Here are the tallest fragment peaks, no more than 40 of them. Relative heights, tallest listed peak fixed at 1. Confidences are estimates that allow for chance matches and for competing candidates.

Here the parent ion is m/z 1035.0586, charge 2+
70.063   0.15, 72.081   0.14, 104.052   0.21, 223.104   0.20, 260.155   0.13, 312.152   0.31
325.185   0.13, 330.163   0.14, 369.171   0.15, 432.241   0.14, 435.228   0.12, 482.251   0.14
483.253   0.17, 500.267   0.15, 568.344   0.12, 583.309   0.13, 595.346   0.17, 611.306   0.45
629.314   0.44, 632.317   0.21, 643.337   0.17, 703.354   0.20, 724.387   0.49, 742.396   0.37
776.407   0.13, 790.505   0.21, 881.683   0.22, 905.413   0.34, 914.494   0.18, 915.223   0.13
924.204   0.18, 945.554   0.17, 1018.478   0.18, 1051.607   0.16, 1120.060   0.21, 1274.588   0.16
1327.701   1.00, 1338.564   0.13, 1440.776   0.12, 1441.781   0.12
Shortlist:
1. IESVAELPLVISDAAEGVEK: 90%
PTMs: none
Formula: C91H153N21O33
Calculated mass: 2068.0940 Da
Share of listed intensity explained: 60%
Bonds covered: 9 of 19
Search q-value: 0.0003
Protein match: 60S ribosomal protein L4 (L484_003849, W9S2S7)
Observed mass: 2068.103 Da
Marked peaks:
- Imm-P, 70.063
- Imm-V, 72.081
- b3-H2O+, 312.152
- b3+, 330.163
- y4+, 432.241
- b5-H2O+, 482.251
- b5+, 500.267
- b6-H2O+, 611.306
- b6+, 629.314
- y6+, 632.317
- y7+, 703.354
- b7-H2O+, 724.387
- b7+, 742.396
- y15-H2O++, 776.407
- y9+, 905.413
- b10+, 1051.607
- y13+, 1327.701
- y14+, 1440.776
- y14+ 13C, 1441.781

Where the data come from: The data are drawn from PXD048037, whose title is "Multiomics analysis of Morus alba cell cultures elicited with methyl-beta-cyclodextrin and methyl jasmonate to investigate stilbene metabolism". The sample was obtained from Morus alba. Sample details: material: suspension culture cells; extract: total protein, phenol extraction, tryptic digest. The protease used was trypsin. Mass spectrometer 6550 iFunnel Q-TOF LC/MS, fragmentation CID.